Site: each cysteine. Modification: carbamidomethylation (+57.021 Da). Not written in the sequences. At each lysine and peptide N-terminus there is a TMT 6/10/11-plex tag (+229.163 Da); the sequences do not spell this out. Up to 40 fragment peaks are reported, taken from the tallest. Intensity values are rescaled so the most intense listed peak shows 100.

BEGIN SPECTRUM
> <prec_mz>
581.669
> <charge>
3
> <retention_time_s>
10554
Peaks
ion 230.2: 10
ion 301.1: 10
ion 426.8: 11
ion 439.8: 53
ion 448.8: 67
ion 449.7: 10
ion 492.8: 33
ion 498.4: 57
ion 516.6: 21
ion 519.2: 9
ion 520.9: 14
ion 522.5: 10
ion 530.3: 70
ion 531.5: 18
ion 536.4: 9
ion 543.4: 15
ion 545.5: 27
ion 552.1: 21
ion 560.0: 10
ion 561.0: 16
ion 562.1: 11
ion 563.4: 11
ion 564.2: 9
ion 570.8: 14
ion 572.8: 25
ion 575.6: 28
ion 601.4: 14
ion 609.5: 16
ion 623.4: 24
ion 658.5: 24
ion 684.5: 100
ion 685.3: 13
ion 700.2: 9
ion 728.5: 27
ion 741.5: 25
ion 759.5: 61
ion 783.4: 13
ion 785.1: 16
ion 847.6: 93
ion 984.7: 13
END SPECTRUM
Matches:
#1 FPALTHYWPLIR - very high
Formula: C84[13C]4H128N19[15N]O17 | Theoretical neutral mass: 1741.9871 Da | Intensity explained: 68% | Bonds covered: 8 of 11 | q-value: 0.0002 | Precursor neutral mass: 1741.985 Da
Assigned peaks: 684.5 (y5), 847.6 (y6), 530.3 (b7++), 448.8 (b6++), 759.5 (b5), 498.4 (y4), 439.8 (b6-H2O++), 492.8 (y7++), 728.5 (b10++), 545.5 (b3), 741.5 (b5-H2O), 623.4 (b8++), 658.5 (b4), 785.1 (b11++), 543.4 (y8++), 984.7 (y7)

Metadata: The sample material stems from Mus musculus. Sample conditions: strain: NIH3T3; material: cell lysate; extract: biotinylated 20(S)-hydroxycholesterol probe pulldown; method: TMT10plex labelling, real-time search. Cleavage enzyme: trypsin. Acquired with CID fragmentation. Fragments were measured at unit resolution, so match them within 0.5 m/z.